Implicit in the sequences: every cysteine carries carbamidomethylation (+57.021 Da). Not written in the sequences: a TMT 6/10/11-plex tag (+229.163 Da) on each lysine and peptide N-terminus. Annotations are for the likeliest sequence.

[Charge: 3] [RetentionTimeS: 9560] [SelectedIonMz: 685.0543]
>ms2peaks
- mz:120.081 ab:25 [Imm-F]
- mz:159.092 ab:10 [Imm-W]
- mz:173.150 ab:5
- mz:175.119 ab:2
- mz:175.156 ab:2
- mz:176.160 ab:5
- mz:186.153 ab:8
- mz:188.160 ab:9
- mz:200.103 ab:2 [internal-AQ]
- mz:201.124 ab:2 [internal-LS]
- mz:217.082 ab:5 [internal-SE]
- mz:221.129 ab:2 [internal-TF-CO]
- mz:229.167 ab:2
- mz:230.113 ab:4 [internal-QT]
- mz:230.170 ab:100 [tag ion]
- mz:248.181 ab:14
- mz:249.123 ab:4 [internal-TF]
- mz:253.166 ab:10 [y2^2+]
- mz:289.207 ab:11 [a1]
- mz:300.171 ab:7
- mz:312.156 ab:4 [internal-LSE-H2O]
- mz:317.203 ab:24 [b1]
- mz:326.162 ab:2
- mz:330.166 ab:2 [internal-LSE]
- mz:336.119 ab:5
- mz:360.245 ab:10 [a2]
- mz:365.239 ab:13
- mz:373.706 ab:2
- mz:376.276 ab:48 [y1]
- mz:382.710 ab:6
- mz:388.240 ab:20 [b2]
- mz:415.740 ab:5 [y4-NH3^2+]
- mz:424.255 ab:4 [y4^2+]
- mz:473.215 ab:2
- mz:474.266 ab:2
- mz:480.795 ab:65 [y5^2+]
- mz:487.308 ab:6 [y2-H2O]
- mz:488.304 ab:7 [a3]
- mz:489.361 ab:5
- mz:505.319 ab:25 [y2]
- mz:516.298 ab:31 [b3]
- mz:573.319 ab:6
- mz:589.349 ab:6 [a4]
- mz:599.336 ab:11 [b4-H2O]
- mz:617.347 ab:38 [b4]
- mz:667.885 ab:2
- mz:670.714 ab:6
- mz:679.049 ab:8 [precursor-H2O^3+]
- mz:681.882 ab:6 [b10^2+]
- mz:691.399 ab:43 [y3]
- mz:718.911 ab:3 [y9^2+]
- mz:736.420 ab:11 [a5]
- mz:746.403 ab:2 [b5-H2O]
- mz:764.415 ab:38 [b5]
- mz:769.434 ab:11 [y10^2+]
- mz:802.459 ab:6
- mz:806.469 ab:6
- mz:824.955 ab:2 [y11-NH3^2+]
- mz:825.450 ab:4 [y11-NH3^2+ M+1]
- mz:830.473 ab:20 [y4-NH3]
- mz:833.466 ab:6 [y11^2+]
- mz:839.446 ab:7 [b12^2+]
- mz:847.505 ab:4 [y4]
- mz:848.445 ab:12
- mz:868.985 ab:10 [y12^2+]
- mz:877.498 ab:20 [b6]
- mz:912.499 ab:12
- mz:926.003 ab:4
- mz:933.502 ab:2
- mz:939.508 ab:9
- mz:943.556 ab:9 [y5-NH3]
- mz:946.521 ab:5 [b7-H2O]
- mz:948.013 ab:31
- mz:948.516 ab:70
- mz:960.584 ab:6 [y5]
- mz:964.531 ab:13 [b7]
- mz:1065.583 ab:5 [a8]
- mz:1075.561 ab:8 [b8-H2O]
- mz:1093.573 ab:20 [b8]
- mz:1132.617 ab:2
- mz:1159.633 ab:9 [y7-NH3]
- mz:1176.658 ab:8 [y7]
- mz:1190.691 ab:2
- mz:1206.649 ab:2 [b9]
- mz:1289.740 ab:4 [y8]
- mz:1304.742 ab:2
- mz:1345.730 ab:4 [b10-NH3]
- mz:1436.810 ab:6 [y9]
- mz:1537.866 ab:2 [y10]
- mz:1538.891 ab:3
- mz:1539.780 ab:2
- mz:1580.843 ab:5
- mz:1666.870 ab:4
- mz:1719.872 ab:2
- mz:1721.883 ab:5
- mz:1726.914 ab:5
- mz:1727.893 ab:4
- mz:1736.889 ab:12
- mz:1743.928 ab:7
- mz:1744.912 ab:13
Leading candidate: SAQTFLSEIRWEK
Est. probability: 0.99
Elemental formula: C88[13C]8H151N21[15N]2O26
Monoisotopic mass: 2052.1410 Da
Error: +0.0 ppm
Matched intensity: 70%
Bond coverage: 12 of 12
Measured neutral mass: 2052.141 Da
Residues the ladder does not order: none

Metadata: Sample species: Homo sapiens. Experimental condition: material: lung tissue; clinical group: never-smoker lung adenocarcinoma without EGFR or ALK alteration; extract: tryptic peptides, high-pH reversed-phase fraction, global proteome; fraction: 16. Proteolysis: trypsin. Instrument: Q Exactive (fragmentation by HCD).